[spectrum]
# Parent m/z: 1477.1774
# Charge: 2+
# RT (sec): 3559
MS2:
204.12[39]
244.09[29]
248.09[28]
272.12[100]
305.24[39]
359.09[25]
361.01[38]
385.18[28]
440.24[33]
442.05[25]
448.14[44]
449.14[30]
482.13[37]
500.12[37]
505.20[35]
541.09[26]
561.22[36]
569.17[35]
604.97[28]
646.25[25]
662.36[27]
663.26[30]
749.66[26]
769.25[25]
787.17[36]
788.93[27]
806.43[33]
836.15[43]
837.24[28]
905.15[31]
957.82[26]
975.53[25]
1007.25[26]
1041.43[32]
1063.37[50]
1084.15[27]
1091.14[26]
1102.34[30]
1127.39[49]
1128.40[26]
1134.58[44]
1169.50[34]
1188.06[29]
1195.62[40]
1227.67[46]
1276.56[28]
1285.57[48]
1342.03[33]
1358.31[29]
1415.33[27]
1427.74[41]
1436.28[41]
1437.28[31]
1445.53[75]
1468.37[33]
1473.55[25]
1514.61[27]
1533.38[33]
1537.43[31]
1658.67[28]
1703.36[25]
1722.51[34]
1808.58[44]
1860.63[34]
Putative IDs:
#1 DGVLDSVTDQDSKD[Carbamidomethyl]STYSM[Oxidation]SSTLSLTK | 0.50
#2 DGVLDSVTDQDSK[Carbamidomethyl]DSTYSM[Oxidation]SSTLSLTK | 0.20
Same sequence; the site is what is uncertain.
Neutral mass: 2952.340 Da
Peaks accounted for, taking the likeliest candidate: 244.09 -> a3 | 248.09 -> y2 | 272.12 -> b3 | 361.01 -> y3 | 385.18 -> b4 | 448.14 -> y4 | 482.13 -> b5-H2O | 500.12 -> b5 | 561.22 -> y5 | 569.17 -> b6-H2O | 662.36 -> y6 | 769.25 -> b8-H2O | 787.17 -> b8 | 836.15 -> y8 | 837.24 -> y8 isotope | 905.15 -> y16 2+ | 1084.15 -> y19 2+ | 1127.39 -> b11-H2O | 1134.58 -> y20 2+ | 1227.67 -> y22 2+ | 1468.37 -> precursor-H2O 2+ | 1514.61 -> b14-H2O | 1808.58 -> y16

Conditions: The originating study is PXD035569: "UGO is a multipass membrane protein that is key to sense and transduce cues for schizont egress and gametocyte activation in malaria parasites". The sample analysed here came from Plasmodium berghei ANKA. Sample conditions: strain: ANKA; material: purified gametocytes; extract: co-immunoprecipitation, on-bead trypsin digest. Protease: trypsin. Tandem mass spectra were obtained on Orbitrap Fusion Lumos. Fragment tolerance: 0.5 m/z.